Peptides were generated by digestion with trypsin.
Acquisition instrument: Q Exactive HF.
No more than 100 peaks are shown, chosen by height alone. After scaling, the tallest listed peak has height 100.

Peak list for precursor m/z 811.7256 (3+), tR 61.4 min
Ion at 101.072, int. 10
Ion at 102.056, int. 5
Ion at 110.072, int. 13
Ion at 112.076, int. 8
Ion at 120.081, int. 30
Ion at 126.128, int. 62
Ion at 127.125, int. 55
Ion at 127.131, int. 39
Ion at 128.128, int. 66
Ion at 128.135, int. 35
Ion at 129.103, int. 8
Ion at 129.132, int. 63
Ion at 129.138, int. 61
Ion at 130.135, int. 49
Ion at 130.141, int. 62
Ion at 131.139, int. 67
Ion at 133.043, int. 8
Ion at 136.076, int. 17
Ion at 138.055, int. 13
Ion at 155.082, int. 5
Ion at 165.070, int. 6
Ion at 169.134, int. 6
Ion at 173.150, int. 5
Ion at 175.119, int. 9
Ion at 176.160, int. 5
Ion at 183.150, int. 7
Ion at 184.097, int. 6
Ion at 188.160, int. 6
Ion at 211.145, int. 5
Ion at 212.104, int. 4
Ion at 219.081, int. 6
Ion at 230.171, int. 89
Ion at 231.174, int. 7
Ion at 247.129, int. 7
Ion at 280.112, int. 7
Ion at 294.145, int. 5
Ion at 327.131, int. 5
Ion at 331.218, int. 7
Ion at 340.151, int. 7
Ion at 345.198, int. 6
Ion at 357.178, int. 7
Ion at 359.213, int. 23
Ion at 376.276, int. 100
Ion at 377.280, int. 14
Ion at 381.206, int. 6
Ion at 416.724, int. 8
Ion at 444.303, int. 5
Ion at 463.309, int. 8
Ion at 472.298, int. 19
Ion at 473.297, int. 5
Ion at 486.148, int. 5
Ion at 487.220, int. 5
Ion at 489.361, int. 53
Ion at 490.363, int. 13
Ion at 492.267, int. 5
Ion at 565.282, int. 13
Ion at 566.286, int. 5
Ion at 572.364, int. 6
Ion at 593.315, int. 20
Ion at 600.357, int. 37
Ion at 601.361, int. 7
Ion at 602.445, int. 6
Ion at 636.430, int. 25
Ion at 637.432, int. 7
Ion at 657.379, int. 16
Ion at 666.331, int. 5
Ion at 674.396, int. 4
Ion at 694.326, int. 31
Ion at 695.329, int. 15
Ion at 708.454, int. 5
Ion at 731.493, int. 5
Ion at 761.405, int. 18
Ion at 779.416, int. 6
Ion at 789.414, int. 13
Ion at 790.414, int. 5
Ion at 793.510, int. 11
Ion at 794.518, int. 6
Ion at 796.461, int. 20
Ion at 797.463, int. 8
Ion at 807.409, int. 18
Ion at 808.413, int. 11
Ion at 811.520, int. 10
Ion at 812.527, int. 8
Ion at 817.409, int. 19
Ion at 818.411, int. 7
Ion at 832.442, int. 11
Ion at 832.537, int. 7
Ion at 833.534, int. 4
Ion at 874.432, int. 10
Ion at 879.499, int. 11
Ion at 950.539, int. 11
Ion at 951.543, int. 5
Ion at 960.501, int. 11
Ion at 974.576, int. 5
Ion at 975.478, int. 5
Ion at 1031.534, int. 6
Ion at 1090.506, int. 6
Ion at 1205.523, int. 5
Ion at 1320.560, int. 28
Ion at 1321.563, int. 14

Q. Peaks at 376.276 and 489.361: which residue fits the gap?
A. Gap of 113.085 observed, consistent with residue mass 113.084 for leucine or isoleucine (L/I).

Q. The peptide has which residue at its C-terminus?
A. Lysine (K).

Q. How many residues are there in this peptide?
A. The peptide has 17 residues.

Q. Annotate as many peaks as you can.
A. 376.276 y1; 489.361 y2; 636.430 y3; 796.461 y4; 359.213 b1; 472.298 b2; 600.357 b3; 657.379 b4; 817.409 b5; 874.432 b6; 975.478 b7; 1090.506 b8; 1205.523 b9; 1320.560 b10; 879.499 y5-CH4SO; 950.539 y6-CH4SO; 331.218 a1; 444.303 a2; 572.364 a3; 789.414 a5; 101.072 imm Q; 102.056 imm E; 120.081 imm F; 133.043 imm C(cam); 230.171 whole tag; 126.128 tag reporter; 127.125 tag reporter; 127.131 tag reporter; 128.128 tag reporter; 128.135 tag reporter; 129.132 tag reporter; 129.138 tag reporter; 130.135 tag reporter; 130.141 tag reporter; 131.139 tag reporter; 231.174 whole tag M+1; 377.280 y1 M+1; 473.297 b2 M+1; 490.363 y2 M+1; 601.361 b3 M+1; 637.432 y3 M+1; 790.414 a5 M+1; 797.463 y4 M+1; 818.411 b5 M+1; 951.543 y6-CH4SO M+1; 1321.563 b10 M+1

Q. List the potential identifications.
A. (tmt)-ELQGC(cam)GTDDDVAM(ox)C(cam)FIK(tmt) (confidence 99%)

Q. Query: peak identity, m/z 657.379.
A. m/z 657.379 = b4; the first 4 residues (ELQG), charge 1+.

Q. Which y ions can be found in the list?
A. y1, y2, y3 and y4.